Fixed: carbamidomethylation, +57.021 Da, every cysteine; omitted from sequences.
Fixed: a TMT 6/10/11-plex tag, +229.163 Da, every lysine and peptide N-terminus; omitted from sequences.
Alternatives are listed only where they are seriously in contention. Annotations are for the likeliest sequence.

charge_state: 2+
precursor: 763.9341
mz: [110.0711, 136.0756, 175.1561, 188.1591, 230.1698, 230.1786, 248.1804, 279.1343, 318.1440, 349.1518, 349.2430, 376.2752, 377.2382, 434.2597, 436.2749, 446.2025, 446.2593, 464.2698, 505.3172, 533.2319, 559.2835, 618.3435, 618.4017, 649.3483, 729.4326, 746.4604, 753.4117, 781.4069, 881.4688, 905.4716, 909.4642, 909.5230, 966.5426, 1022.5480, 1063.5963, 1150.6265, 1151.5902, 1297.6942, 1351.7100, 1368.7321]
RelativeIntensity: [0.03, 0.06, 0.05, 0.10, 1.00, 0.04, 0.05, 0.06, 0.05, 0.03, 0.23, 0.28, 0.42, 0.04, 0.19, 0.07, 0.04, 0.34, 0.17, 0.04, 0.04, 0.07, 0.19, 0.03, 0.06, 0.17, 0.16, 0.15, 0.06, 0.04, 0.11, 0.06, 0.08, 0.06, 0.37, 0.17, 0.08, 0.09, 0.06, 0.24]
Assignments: 376.28 (y1); 505.32 (y2); 618.40 (y3); 746.46 (y4); 909.52 (y5); 966.54 (y6); 1063.60 (y7); 1150.63 (y8); 377.24 (b1); 464.27 (b2); 618.34 (b4); 781.41 (b5); 909.46 (b6); 1022.55 (b7); 1151.59 (b8); 729.43 (y4-NH3); 446.26 (b2-H2O); 349.24 (a1); 436.27 (a2); 753.41 (a5); 881.47 (a6); 318.14 (int. PGY); 349.15 (int. GYQ); 446.20 (int. PGYQ); 559.28 (int. PGYQI); 136.08 (Y immonium); 230.17 (intact tag)
Peptide: FSPGYQIEK 99%
Elemental formula: C66[13C]8H113N13[15N]2O19; Theoretical neutral mass: 1525.8546 Da; Bond coverage: 8 of 8; Measured neutral mass: 1525.854 Da

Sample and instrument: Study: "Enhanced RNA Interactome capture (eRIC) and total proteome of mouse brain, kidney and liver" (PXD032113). The sample material stems from Mus musculus. Experimental condition: strain: C57BL/6J; genotype: wild type. The proteins underwent trypsin digestion. Instrument of acquisition: Orbitrap Fusion Lumos.